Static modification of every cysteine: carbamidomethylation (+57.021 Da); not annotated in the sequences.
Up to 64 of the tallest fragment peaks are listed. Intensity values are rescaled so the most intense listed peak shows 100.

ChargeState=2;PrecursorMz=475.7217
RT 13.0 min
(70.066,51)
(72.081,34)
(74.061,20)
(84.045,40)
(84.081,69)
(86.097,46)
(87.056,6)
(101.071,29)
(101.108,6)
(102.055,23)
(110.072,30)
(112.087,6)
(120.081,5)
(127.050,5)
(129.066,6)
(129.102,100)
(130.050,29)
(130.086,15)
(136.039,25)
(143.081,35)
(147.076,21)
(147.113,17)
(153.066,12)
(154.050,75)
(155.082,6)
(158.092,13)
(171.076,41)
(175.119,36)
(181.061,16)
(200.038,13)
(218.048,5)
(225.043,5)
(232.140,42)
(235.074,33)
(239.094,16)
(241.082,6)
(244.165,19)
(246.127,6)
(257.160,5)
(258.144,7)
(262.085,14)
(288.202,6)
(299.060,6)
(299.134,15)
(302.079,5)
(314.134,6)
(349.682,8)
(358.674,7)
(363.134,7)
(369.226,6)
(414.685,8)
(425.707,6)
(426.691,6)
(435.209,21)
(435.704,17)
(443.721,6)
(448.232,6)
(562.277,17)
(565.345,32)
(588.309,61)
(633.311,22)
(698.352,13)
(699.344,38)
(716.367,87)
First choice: SM[Oxidation]QLNEGR [high]
Formula: C36H63N13O15S
Monoisotopic mass: 949.4287 Da
Error: +0.1 ppm
Bond coverage: 4 of 7
Measured neutral mass: 949.429 Da
Peaks accounted for:
* 84.045 = immonium E-H2O
* 86.097 = immonium L/I
* 87.056 = immonium N
* 101.071 = immonium Q
* 102.055 = immonium E
* 112.087 = immonium R-NH3
* 158.092 = y1-NH3
* 171.076 = b2-CH4SO
* 175.119 = y1
* 232.140 = y2
* 235.074 = b2
* 299.134 = b3-CH4SO
* 349.682 = y6-H2O++
* 363.134 = b3
* 443.721 = parent-CH4SO++
* 588.309 = y5
* 698.352 = y6-H2O
* 699.344 = y6-NH3
* 716.367 = y6

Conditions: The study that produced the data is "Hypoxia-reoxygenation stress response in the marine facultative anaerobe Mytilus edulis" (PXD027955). organism=Mytilus edulis. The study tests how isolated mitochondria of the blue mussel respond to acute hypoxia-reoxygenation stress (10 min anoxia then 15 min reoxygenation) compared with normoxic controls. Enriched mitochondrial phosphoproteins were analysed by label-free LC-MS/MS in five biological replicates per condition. Conditions of this sample: material: digestive gland mitochondria; extract: phosphoprotein enrichment; treatment: normoxic control. Digestion: trypsin. Spectra from Q Exactive.